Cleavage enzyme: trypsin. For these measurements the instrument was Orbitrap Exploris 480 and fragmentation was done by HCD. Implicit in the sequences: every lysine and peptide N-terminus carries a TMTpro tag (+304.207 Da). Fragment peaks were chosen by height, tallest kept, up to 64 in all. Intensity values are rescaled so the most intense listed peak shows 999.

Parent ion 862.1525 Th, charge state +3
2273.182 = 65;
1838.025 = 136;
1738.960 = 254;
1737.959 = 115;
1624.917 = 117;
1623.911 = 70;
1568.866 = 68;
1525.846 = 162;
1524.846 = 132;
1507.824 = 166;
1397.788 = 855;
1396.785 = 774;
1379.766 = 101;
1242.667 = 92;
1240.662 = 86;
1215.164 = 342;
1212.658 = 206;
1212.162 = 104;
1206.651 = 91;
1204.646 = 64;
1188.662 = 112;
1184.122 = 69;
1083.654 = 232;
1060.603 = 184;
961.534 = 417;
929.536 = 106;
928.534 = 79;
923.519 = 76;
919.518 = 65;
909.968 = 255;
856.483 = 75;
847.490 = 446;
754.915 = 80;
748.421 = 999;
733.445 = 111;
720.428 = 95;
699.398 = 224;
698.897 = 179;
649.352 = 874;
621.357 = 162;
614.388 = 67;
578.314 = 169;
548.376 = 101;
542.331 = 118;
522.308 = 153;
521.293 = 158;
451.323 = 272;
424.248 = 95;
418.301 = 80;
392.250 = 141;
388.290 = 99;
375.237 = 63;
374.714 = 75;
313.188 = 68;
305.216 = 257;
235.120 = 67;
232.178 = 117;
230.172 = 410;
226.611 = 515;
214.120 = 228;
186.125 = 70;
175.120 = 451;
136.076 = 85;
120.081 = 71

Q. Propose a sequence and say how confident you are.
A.
1) SEGAVVNVQPTDKEFTVR 99%

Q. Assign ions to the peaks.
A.
imm. F	120.081
y1	175.120
internal VN-CO	186.125
internal VN	214.120
cleaved tag	305.216
internal VVN	313.188
y3	375.237
b1	392.250
b2	521.293
y4	522.308
y6²⁺	542.331
b3	578.314
a4	621.357
b4	649.352
y9²⁺	698.897
y9²⁺ 13C	699.398
a5	720.428
b5	748.421
b6	847.490
precursor-NH3³⁺	856.483
b7	961.534
b8	1060.603
y6	1083.654
b9	1188.662
y9-NH3	1379.766
y9	1396.785
y9 13C	1397.788
y10-NH3	1507.824
y10	1524.846
y10 13C	1525.846
y11	1623.911
y11 13C	1624.917
y12	1737.959

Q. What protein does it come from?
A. Immunoglobulin superfamily member 3 (Igsf3, Q6ZQA6), residues 267 to 284.

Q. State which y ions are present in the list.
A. y1, y3, y4, y6, y9, y10, y11 and y12.

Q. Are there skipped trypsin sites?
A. Yes: after K13 (1 in all).